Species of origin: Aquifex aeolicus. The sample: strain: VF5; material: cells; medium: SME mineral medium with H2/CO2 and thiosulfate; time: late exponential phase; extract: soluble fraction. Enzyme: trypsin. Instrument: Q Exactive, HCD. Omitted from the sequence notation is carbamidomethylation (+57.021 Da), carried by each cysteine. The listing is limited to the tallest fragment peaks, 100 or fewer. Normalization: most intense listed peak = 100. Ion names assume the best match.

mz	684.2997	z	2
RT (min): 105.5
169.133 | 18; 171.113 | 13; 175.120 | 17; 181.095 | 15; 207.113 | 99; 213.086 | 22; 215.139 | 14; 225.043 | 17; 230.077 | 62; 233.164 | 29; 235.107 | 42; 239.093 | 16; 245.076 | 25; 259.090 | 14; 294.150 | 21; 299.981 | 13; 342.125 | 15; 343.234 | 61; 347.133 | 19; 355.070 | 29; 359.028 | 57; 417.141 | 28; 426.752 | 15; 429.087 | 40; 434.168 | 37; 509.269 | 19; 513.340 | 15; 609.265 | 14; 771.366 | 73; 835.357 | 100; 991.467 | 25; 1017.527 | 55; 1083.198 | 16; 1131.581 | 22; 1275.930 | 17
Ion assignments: y2 = 294.150 | y4 = 609.265 | y6 = 835.357 | y8 = 991.467 | b2 = 230.077 | b4 = 434.168 | y6-CH4SO = 771.366 | b4-NH3 = 417.141
Best match: DNFGVPEEWM(+15.99)K
Estimated probability: 0.99
Mods: oxidation on M10
Molecular formula: C61H86N14O20S
Order taken from the database: D1-N2, P6-E7, E8-W9, M10-K11